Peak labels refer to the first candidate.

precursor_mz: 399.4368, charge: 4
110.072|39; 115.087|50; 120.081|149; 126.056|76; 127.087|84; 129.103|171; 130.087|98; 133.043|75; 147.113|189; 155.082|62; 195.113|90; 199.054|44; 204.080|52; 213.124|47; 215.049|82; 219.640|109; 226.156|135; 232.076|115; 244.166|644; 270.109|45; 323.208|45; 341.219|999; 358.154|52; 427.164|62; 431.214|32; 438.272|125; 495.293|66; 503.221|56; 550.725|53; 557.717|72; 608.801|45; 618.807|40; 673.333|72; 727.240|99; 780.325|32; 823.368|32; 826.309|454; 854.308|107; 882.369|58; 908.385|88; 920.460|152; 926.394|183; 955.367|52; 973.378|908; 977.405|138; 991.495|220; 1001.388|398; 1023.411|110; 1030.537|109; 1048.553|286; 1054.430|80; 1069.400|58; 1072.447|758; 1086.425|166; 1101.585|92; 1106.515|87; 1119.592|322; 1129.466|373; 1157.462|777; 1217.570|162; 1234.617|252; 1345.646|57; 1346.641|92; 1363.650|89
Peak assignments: none made
Best candidate: unknown

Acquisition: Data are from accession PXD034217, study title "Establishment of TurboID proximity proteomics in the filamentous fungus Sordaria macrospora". Derived from Sordaria macrospora. Proteolysis: trypsin. The peptides were measured on Q Exactive HF. Processing: isotope clusters collapsed and converted to charge 1; other peaks left as measured.